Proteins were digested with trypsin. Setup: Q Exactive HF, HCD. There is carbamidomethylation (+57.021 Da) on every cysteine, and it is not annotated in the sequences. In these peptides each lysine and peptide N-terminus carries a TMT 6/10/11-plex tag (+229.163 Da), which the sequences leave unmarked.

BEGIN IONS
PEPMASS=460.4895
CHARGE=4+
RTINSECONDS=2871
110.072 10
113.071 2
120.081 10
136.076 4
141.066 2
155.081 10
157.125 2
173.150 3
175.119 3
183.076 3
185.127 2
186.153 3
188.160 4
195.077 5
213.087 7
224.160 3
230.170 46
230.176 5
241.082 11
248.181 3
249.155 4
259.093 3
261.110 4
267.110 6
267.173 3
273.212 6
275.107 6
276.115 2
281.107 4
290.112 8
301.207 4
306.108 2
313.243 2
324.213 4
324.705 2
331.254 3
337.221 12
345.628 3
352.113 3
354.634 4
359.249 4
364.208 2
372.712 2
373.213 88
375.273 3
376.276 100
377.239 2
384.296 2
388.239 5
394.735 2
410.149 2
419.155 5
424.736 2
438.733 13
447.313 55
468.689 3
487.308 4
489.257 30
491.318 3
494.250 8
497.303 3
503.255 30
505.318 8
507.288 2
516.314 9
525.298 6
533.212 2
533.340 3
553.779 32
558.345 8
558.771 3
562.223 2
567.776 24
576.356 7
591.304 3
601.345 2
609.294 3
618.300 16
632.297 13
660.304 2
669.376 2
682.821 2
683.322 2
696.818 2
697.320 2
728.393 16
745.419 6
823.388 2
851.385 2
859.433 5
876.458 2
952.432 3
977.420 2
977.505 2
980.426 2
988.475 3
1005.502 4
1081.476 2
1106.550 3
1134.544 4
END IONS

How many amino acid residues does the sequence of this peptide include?
11 residues long.

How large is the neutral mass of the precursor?
Computed: 1837.929 Da. Method: (m/z − 1.00728) × 4.

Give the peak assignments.
120.081  immonium F
213.087  int(PD)
224.160  y(2) 2+
230.170  cleaved tag
241.082  int(EE-H2O)
259.093  int(EE)
267.173  b(2) 2+
359.249  y(1)-NH3
364.208  b(4)-H2O 2+
373.213  b(4) 2+
376.276  y(1)
377.239  b(1)
438.733  b(5) 2+
447.313  y(2)
494.250  b(6)-H2O 2+
503.255  b(6) 2+
516.314  b(2)-NH3
533.340  b(2)
558.345  y(3)-H2O
558.771  b(7)-H2O 2+
567.776  b(7) 2+
576.356  y(3)
632.297  b(8) 2+
696.818  b(9) 2+
697.320  b(9) 2+ iso1
728.393  b(4)-NH3
745.419  b(4)
859.433  b(5)-NH3
876.458  b(5)
977.505  a(6)
988.475  b(6)-NH3
1005.502  b(6)
1106.550  a(7)
1134.544  b(7)

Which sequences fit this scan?
1. FRPDMEEEEAK (confidence 99%)